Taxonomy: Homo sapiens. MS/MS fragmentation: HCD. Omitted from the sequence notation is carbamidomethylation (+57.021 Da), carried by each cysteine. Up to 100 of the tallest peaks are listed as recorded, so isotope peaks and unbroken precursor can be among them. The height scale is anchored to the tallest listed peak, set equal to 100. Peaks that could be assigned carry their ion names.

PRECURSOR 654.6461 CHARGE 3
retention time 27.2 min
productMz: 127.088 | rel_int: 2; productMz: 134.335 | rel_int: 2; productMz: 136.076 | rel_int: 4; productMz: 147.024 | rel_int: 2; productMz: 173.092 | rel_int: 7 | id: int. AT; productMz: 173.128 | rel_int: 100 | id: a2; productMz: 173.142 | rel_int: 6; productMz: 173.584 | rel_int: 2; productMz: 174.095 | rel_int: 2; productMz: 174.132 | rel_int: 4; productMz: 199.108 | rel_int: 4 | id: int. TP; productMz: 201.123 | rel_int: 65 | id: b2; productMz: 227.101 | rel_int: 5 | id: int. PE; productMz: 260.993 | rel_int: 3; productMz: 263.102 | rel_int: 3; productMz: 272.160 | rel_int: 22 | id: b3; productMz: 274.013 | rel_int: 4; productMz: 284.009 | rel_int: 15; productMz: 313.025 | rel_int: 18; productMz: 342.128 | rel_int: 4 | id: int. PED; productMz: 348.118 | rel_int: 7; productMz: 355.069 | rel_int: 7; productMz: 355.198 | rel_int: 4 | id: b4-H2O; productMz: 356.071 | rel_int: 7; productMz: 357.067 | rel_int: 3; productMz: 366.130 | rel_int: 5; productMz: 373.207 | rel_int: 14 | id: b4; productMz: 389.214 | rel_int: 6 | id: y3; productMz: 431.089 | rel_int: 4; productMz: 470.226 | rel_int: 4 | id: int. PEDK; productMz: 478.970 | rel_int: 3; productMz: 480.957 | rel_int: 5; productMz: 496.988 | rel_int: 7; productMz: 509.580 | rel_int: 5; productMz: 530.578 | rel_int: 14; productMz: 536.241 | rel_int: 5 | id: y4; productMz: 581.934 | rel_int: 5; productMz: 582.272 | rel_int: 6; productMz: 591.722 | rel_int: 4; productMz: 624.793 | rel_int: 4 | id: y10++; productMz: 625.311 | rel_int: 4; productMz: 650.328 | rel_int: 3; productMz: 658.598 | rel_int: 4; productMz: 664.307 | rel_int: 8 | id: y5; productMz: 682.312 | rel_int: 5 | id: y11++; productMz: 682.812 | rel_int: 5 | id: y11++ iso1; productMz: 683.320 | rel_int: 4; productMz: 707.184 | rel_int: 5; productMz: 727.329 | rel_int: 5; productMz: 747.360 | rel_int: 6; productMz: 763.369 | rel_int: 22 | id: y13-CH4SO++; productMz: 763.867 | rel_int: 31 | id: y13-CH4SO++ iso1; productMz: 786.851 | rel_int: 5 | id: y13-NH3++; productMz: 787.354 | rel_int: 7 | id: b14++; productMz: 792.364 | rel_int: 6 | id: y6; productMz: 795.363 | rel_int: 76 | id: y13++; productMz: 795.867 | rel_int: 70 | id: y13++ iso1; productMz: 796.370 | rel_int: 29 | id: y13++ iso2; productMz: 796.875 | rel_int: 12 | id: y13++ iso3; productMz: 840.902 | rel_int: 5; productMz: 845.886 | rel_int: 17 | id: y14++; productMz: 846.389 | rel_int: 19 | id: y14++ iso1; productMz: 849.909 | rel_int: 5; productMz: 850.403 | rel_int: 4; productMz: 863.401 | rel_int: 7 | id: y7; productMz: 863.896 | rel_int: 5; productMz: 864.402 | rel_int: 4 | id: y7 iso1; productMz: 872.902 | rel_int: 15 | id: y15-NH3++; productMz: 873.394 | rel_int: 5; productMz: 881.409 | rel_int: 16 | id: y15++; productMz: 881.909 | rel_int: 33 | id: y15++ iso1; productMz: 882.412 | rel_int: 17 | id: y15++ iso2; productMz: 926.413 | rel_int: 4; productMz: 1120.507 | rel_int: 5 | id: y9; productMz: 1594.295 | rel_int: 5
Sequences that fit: {"SLATPEDKEQAQQM(ox)NQK": "99%"}
PTMs: oxidation on M14
Formula: C79H132N24O32S
Calculated mass: 1960.9160 Da
Error: +0.2 ppm
Share of listed intensity explained: 75%
Backbone bonds with an ion: 11 of 16
Protein match: Prolactin (PRL, P01236)
Position in protein: 90-106
Observed mass: 1960.916 Da
Residues whose order the peaks leave open: S1-L2, P5-E6, E9-Q10, N15-K17